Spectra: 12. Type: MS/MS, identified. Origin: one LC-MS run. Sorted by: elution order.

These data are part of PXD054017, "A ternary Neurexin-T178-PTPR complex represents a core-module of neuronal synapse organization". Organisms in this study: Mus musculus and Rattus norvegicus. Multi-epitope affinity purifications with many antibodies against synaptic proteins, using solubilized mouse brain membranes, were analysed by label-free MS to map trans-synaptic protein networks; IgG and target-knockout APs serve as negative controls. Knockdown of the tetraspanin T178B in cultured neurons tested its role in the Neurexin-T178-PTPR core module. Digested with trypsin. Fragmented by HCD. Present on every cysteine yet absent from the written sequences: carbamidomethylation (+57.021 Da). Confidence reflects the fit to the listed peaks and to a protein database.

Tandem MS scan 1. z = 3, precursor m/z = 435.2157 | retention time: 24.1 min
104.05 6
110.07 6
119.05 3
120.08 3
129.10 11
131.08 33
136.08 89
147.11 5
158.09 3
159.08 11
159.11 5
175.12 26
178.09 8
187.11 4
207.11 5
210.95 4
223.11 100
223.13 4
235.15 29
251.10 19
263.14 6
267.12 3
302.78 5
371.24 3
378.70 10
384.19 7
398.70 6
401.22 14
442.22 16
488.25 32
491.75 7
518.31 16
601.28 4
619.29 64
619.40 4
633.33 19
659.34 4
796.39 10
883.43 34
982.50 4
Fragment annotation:
- 175.12: y1
- 518.31: y4
- 633.33: y5
- 796.39: y6
- 398.70: y6^2
- 883.43: y7
- 442.22: y7^2
- 982.50: y8
- 491.75: y8^2
- 159.08: b2
- 158.09: y1-NH3
- 131.08: a2
- 159.11: internal VS-CO
- 187.11: internal VS
- 223.11: internal SY-CO
- 235.15: internal YV-CO
- 251.10: internal SY
- 263.14: internal YV
- 136.08: Imm-Y
Candidates:
1. SAYVSYDSQKR | 99%

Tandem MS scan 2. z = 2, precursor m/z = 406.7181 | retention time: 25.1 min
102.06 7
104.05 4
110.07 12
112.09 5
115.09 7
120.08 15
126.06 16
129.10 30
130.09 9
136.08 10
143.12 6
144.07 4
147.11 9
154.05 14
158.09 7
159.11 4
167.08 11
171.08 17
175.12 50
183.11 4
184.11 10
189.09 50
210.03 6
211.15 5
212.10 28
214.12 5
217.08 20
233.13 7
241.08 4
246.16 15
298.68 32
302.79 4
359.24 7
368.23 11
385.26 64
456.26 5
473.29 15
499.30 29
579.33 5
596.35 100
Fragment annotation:
- 175.12: y1
- 385.26: y3
- 499.30: y4
- 596.35: y5
- 298.68: y5^2
- 217.08: b2
- 158.09: y1-NH3
- 368.23: y3-NH3
- 579.33: y5-NH3
- 189.09: a2
- 184.11: internal PN-CO
- 211.15: internal PL
- 212.10: internal PN
- 102.06: Imm-E
- 112.09: Imm-R-NH3
Candidates:
1. SEPNPLR | 95%

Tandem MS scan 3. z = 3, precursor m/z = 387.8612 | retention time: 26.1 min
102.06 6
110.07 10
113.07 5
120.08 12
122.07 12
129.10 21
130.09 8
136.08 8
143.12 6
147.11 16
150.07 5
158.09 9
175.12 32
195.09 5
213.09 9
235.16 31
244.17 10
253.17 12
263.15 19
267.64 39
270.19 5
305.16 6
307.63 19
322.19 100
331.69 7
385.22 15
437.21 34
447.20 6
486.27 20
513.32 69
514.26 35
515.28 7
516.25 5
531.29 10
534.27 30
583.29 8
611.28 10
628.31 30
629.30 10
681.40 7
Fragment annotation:
- 175.12: y1
- 322.19: y2
- 437.21: y3
- 534.27: y4
- 267.64: y4^2
- 270.19: b2
- 385.22: b3
- 514.26: b4
- 628.31: b5
- 158.09: y1-NH3
- 305.16: y2-NH3
- 516.25: y4-H2O
- 253.17: b2-NH3
- 611.28: b5-NH3
- 486.27: a4
- 213.09: internal PD
- 102.06: Imm-E
- 120.08: Imm-F
Candidates:
1. LRDENPDFR | 99%

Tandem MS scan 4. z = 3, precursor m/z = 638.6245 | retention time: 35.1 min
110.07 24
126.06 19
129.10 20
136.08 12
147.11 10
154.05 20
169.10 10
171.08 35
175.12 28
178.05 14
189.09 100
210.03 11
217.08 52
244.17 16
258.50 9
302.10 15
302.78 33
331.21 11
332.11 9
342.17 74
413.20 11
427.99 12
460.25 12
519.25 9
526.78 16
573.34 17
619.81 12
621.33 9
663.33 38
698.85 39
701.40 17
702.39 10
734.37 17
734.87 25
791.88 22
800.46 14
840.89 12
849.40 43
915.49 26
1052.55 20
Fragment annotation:
- 175.12: y1
- 331.21: y3
- 460.25: y4
- 573.34: y5
- 701.40: y6
- 800.46: y7
- 915.49: y8
- 1052.55: y9
- 526.78: y9^2
- 619.81: y11^2
- 663.33: y12^2
- 698.85: y13^2
- 734.37: y14^2
- 791.88: y15^2
- 849.40: y16^2
- 217.08: b2
- 332.11: b3
- 840.89: y16-NH3^2
- 189.09: a2
- 302.10: internal DDA
- 110.07: Imm-H
- 734.87: y14^2 M+1
Candidates:
1. SEDDAASGEHDVQIEGVR | 99%

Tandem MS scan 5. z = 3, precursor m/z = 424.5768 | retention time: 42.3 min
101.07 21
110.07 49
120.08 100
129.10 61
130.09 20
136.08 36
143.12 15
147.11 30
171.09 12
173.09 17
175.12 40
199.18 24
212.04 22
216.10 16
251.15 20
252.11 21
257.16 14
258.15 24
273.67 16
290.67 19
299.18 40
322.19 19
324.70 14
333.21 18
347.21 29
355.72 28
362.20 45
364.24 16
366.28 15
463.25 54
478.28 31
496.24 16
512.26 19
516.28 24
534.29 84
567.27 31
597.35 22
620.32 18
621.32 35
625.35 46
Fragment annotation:
- 147.11: y1
- 362.20: y3
- 463.25: y4
- 534.29: y5
- 364.24: b3
- 478.28: b4
- 625.35: b5
- 129.10: y1-H2O
- 130.09: y1-NH3
- 257.16: y2-H2O
- 258.15: y2-NH3
- 173.09: y3-NH3^2
- 516.28: y5-H2O
- 199.18: a2
- 597.35: a5
- 216.10: internal SQ
- 251.15: internal LH
- 252.11: internal HN
- 512.26: internal LHNF
- 101.07: Imm-Q
- 110.07: Imm-H
- 120.08: Imm-F
Candidates:
1. LLHNFLATSQK | 99%

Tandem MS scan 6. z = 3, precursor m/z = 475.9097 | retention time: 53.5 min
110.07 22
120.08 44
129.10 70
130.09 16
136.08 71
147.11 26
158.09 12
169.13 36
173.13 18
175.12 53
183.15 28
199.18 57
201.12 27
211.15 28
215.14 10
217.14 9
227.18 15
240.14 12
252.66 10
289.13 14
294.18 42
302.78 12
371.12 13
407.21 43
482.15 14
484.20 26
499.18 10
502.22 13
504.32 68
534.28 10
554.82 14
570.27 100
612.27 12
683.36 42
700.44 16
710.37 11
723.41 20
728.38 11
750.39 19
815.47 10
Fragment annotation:
- 175.12: y1
- 407.21: y3
- 570.27: y4
- 683.36: y5
- 158.09: y1-NH3
- 289.13: y2-NH3
- 612.27: b6-H2O
- 136.08: Imm-Y
Candidates:
1. IQDDGTLLYTMR | 90%
Apparently also in the isolation window: LLEEKDPVPLFK (3+), giving y1 147.11, b2 227.18, y2 294.18, y4 504.32, y6 700.44, b6 728.38, y7 815.47

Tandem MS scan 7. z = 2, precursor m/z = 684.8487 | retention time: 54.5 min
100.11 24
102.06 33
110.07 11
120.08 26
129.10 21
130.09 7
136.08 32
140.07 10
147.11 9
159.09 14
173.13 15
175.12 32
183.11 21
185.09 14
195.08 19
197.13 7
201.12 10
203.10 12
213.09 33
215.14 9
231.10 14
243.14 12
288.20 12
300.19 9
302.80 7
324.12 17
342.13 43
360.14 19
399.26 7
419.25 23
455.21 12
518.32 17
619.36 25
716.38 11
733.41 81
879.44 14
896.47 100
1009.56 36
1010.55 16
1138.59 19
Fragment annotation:
- 175.12: y1
- 288.20: y2
- 419.25: y3
- 518.32: y4
- 619.36: y5
- 733.41: y6
- 896.47: y7
- 1009.56: y8
- 1138.59: y9
- 231.10: b2
- 360.14: b3
- 716.38: y6-NH3
- 879.44: y7-NH3
- 213.09: b2-H2O
- 342.13: b3-H2O
- 455.21: b4-H2O
- 102.06: a1
- 203.10: a2
- 173.13: internal TV-CO
- 183.11: internal TV-H2O
- 201.12: internal TV
- 215.14: internal EL-CO
- 243.14: internal EL
- 136.08: Imm-Y
Candidates:
1. ETELYNTVMLR | 99%

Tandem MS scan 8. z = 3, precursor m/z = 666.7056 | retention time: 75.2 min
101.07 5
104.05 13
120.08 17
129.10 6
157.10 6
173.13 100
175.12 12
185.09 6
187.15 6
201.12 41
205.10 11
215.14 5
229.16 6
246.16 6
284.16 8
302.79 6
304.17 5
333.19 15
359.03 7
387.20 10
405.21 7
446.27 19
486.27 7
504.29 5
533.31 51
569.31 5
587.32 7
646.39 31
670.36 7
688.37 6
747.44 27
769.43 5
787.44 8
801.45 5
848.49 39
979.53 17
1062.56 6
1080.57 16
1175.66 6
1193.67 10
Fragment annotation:
- 175.12: y1
- 246.16: y2
- 333.19: y3
- 446.27: y4
- 533.31: y5
- 646.39: y6
- 747.44: y7
- 848.49: y8
- 979.53: y9
- 1080.57: y10
- 1193.67: y11
- 201.12: b2
- 405.21: b4
- 504.29: b5
- 1062.56: y10-H2O
- 1175.66: y11-H2O
- 387.20: b4-H2O
- 486.27: b5-H2O
- 587.32: b6-H2O
- 688.37: b7-H2O
- 787.44: b8-H2O
- 173.13: a2
- 129.10: internal GV-CO
- 157.10: internal GV
- 187.15: internal LT-CO
- 205.10: internal FG
- 215.14: internal LT
- 304.17: internal VFG
- 104.05: Imm-M
- 120.08: Imm-F
Candidates:
1. TVFGVTTVLTMTTLSISAR | 99%

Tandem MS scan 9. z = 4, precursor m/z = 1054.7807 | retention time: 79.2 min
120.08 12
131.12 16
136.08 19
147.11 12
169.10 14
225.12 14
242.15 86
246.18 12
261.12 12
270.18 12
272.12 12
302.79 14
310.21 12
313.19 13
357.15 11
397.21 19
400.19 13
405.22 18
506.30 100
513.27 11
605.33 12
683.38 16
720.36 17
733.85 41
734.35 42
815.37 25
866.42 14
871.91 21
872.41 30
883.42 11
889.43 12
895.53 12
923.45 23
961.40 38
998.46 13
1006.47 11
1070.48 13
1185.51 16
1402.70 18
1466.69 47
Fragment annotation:
- 147.11: y1
- 246.18: y2
- 506.30: y4
- 866.42: y8
- 923.45: y9
- 1070.48: y10
- 1185.51: y11
- 1466.69: y14
- 733.85: y14^2
- 242.15: b2
- 405.22: b3
- 605.33: b5
- 720.36: b6
- 883.42: b7
- 998.46: b8
- 1402.70: y14-CH4SO
- 225.12: b2-NH3
- 169.10: internal PA
- 261.12: internal PY
- 270.18: internal LVG
- 272.12: internal AAE
- 313.19: internal IQA
- 357.15: internal QNN
- 397.21: internal PALD
- 400.19: internal QAAE
- 120.08: Imm-F
- 136.08: Imm-Y
- 734.35: y14^2 M+1
Candidates:
1. LQYSLDYDFQNNQLLVGIIQAAELPALDM(+15.99)GGTSDPYVK | 90%

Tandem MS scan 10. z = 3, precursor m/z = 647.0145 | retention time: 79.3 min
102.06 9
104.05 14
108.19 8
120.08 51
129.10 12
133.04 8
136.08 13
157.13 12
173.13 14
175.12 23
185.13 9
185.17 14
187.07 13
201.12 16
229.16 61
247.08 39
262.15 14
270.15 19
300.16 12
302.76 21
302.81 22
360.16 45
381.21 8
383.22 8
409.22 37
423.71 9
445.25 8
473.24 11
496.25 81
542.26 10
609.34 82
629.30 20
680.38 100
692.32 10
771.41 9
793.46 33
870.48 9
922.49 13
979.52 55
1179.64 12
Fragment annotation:
- 175.12: y1
- 262.15: y2
- 409.22: y3
- 496.25: y4
- 609.34: y5
- 680.38: y6
- 793.46: y7
- 979.52: y9
- 1179.64: y11
- 247.08: b2
- 360.16: b3
- 473.24: b4
- 629.30: b6-H2O
- 445.25: a4
- 157.13: internal LA-CO
- 173.13: internal IS-CO
- 185.13: internal LA
- 187.07: internal GE
- 201.12: internal IS
- 300.16: internal LGE
- 102.06: Imm-E
- 104.05: Imm-M
- 120.08: Imm-F
Candidates:
1. MDLISSLSLGELALSFSR | 99%

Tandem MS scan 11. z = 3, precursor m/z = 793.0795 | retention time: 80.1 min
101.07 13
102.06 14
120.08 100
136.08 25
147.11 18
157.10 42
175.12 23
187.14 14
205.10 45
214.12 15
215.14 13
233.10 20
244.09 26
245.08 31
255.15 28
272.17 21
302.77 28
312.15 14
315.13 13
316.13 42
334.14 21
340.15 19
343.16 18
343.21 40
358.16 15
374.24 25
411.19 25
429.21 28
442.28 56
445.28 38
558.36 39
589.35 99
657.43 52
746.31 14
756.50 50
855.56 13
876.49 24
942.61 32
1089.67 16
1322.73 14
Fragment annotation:
- 147.11: y1
- 374.24: y3
- 445.28: y4
- 558.36: y5
- 657.43: y6
- 756.50: y7
- 855.56: y8
- 942.61: y9
- 1089.67: y10
- 245.08: b2
- 358.16: b3
- 429.21: b4
- 746.31: b6
- 340.15: b3-H2O
- 411.19: b4-H2O
- 102.06: a1
- 214.12: internal VN
- 244.09: internal NE
- 315.13: internal NEA
- 316.13: internal WE
- 343.16: internal EVN
- 120.08: Imm-F
Candidates:
1. EDIAMWEVNEAFSVVVLANIK | 99%

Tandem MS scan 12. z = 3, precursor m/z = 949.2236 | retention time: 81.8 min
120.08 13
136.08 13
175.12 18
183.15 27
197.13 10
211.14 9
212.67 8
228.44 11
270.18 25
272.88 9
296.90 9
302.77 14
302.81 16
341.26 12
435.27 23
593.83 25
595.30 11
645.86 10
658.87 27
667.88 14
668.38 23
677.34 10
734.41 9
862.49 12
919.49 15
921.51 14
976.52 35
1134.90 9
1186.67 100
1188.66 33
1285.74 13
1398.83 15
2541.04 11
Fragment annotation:
- 175.12: y1
- 435.27: y3
- 734.41: y6
- 862.49: y7
- 919.49: y8
- 976.52: y9
- 1186.67: y11
- 593.83: y11^2
- 1285.74: y12
- 1398.83: y13
- 270.18: b3
- 667.88: b13^2
- 921.51: y17-NH3^2
- 658.87: b13-H2O^2
- 183.15: internal LP-CO
- 197.13: internal VP
- 211.14: internal LP
- 120.08: Imm-F
Candidates:
1. VGLVSALPHLVM(+15.99)TIIVPIGGQIADFLR | 90%